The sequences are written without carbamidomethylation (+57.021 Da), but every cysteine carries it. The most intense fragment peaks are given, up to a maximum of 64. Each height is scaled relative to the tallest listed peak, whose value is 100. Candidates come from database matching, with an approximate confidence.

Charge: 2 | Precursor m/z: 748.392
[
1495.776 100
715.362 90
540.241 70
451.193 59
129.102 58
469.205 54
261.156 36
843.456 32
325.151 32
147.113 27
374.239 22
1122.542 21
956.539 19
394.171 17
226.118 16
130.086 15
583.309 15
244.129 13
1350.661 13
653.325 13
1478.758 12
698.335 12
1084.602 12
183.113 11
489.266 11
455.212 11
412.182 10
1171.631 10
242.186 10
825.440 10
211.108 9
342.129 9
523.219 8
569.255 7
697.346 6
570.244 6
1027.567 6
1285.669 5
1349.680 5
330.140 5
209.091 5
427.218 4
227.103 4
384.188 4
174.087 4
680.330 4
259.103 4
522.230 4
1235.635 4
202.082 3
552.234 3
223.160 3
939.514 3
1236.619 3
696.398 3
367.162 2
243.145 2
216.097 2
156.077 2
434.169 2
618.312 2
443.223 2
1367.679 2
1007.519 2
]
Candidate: [Gln->pyro-Glu]-QVNSGALKPEDLNK (confidence 99%)
Elemental formula: C64H106N18O23
Monoisotopic mass: 1494.7678 Da
Explained intensity: 90%
Protein: Gfo/Idh/MocA-like oxidoreductase N-terminal domain-containing protein (BJF96_g6071, A0A2J8C1F0)
Protein positions: 363-376
Taxon: Verticillium dahliae
Measured neutral mass: 1494.769 Da
Marked peaks:
1495.776	parent
715.362	y6
540.241	b6
451.193	b5-18
129.102	y1-18
469.205	b5
261.156	y2
843.456	y7
325.151	b3
147.113	y1
374.239	y3
1122.542	b11
956.539	y8
394.171	b4-18
130.086	y1-17
244.129	y2-17
653.325	b7
698.335	y6-17
1084.602	y10
183.113	a2
489.266	y4
455.212	PEDL internal
412.182	b4
1171.631	y11
242.186	LK internal
825.440	y7-18
211.108	b2
342.129	PED internal
523.219	b6-17
569.255	PEDLN internal
697.346	y6-18
1285.669	y12
1349.680	b13
330.140	NSGA internal
209.091	PE-18 internal
227.103	PE internal
384.188	a4
174.087	NS-28 internal
259.103	NSG internal
522.230	b6-18
1235.635	b12
202.082	NS internal
939.514	y8-17
243.145	y2-18
216.097	SGA internal
618.312	y5
1007.519	b10

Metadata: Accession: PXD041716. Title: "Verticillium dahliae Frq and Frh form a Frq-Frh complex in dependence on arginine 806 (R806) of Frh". The sample was prepared from Verticillium dahliae JR2. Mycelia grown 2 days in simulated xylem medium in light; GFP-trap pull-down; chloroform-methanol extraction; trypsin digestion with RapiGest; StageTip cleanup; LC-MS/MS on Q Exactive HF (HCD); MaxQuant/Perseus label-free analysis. Experimental condition: strain: JR2; material: mycelium; medium: simulated xylem medium; time: 2 days; extract: GFP pull-down eluate. Peptides were generated by digestion with trypsin. Instrument of acquisition: Q Exactive HF. Note that fragments of known charge are reported as if singly charged.